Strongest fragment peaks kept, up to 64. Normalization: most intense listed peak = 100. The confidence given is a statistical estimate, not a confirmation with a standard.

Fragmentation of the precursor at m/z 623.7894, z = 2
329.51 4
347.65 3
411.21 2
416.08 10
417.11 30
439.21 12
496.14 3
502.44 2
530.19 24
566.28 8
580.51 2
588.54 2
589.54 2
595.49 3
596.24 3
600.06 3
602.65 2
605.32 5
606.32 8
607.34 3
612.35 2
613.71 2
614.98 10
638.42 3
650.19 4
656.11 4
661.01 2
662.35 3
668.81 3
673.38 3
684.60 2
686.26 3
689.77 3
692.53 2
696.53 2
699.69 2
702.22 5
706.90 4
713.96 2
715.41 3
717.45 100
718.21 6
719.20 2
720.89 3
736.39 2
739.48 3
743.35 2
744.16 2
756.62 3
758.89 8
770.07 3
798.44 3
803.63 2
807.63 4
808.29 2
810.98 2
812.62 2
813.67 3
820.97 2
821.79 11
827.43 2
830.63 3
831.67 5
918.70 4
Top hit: [-17.0265]-C[+57.0215]LC[+57.0215]LPGFSGPR (confident, 98%)
Formula: C54H83N15O15S2
Calculated mass: 1245.5634 Da
Precursor mass error: +0.6 ppm
Explained intensity: 46%
Backbone bonds with an ion: 2 of 10
Precursor neutral mass: 1245.564 Da
Residues whose order the peaks leave open: C1-C3, P5-R11
Ions assigned:
y8²⁺ or y4: 416.08
b3: 417.11
b4: 530.19
prec-H2O²⁺: 614.98
y7: 717.45

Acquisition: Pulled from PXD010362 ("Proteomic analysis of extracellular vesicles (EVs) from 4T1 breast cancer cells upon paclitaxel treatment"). Species: Mus musculus. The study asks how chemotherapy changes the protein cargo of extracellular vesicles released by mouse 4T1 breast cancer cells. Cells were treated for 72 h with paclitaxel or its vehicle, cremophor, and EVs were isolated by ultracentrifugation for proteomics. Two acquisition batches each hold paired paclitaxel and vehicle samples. Recorded for this sample: strain: 4T1; material: extracellular vesicles; treatment: vehicle (cremophor); time: 72 h; medium: EV-depleted medium with 5% FBS. Spectrometer: LTQ Orbitrap Elite. MS2 resolution: low (0.5 m/z tolerance).